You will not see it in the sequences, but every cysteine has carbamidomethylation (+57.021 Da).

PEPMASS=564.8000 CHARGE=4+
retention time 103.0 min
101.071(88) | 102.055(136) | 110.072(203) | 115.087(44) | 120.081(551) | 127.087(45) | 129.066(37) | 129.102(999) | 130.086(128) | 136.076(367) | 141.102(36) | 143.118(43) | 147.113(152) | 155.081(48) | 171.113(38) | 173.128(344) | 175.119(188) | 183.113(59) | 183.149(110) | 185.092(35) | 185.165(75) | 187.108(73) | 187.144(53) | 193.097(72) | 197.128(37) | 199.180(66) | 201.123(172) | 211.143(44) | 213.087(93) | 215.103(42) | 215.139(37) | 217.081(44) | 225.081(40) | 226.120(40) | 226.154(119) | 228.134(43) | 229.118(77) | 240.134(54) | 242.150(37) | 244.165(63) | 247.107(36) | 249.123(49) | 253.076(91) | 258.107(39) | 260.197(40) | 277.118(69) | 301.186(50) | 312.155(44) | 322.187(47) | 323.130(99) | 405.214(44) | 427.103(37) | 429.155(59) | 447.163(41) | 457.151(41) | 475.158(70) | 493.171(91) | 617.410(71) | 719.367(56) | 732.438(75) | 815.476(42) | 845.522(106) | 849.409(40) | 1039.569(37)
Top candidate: QYLQEVGYTDTILDVKSKR (fair)
Observed mass: 2255.171 Da
Identified fragments:
* 175.119 = y1
* 617.410 = y5
* 732.438 = y6
* 845.522 = y7
* 405.214 = b3
* 101.071 = a1
* 102.055 = Imm-E
* 136.076 = Imm-Y

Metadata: In terms of species, the sample is from Homo sapiens. Sample details: material: peripheral blood mononuclear cells; treatment: inflammatory stimulation plus dexamethasone; extract: nuclear proteins; method: Q Exactive LC-MS/MS. Enzymatic digestion was performed using trypsin. Peptide fragmentation: HCD.